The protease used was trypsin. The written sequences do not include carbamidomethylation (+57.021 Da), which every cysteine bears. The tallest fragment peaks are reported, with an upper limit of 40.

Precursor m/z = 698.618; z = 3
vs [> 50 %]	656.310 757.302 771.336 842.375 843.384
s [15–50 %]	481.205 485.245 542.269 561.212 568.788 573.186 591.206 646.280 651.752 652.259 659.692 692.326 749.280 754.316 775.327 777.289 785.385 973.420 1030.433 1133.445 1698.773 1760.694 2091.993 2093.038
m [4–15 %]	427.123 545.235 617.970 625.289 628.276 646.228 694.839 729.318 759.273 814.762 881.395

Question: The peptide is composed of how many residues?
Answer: Residues: 17.

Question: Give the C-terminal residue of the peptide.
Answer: That is arginine (R).

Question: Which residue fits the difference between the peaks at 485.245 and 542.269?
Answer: They sit 57.024 apart, and that matches glycine (G) (residue mass 57.021).

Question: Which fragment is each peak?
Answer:
m/z 485.245: y3
m/z 542.269: y4
m/z 545.235: b5
m/z 628.276: b6-H2O
m/z 646.280: b6
m/z 651.752: y10-NH3++
m/z 652.259: y10-NH3++ iso1
m/z 656.310: y5
m/z 754.316: y6-NH3
m/z 771.336: y6
m/z 775.327: b7
m/z 842.375: y7
m/z 973.420: y8
m/z 1133.445: y9

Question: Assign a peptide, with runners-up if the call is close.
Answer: AIMDNTEWCMADNGYFR
ID confidence: almost certain, 99%